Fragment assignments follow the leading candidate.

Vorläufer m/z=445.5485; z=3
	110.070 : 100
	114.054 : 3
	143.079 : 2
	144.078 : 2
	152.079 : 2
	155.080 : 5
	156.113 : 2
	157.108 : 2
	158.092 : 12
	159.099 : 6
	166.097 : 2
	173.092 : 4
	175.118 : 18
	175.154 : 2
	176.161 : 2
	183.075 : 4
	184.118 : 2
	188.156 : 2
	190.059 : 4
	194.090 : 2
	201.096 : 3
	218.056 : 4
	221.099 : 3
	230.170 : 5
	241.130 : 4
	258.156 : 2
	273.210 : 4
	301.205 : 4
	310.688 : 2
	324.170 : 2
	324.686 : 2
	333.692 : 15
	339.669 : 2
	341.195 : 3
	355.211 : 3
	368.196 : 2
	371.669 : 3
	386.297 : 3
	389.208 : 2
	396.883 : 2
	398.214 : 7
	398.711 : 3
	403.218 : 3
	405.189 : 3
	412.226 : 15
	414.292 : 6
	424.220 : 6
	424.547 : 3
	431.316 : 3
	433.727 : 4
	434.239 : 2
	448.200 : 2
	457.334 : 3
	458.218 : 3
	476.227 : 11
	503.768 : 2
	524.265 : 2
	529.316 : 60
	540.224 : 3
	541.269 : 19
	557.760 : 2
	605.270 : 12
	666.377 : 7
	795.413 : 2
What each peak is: immonium H = 110.070; y1-H2O = 157.108; y1-NH3 = 158.092; y1 = 175.118; cleaved tag = 230.170; y2-CH4SO = 258.156; a1 = 273.210; b1 = 301.205; b4-H2O++ = 324.686; b4++ = 333.692; a2 = 386.297; b5-H2O++ = 389.208; b5++ = 398.214; y3-CH4SO = 405.189; b2 = 414.292; precursor-CH4SO+++ = 424.220; b6++ = 433.727; y4-CH4SO = 476.227; b3 = 529.316; y4 = 540.224; y5-CH4SO = 605.270; b4 = 666.377; b5 = 795.413
Call: (+229.16)-ALDHEAM(+15.99)M(+15.99)R [95%]
Mods: a TMT 6/10/11-plex tag on the N-terminus, oxidation on M7 and oxidation on M8 | Calculated monoisotopic mass: 1333.6321 Da | Precursor error: -6.3 ppm | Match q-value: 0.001 | From protein: LCIB_C_CA domain-containing protein (HaLaN_17001, A0A699ZCW7) | Residues: 90-98 | Observed mass: 1333.624 Da | Stretches of unproven order: none

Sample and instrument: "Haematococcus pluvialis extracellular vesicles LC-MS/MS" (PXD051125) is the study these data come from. Recorded for this sample: organism: Haematococcus pluvialis; material: extracellular vesicles from culture medium; treatment: high light (350 µmol/m2/s) and sodium acetate (45 mM) stress; extract: exosome protein extraction kit, tryptic peptides; method: TMT labelling, HPLC fractionation, LC-MS/MS. Enzymatic digestion was performed using trypsin.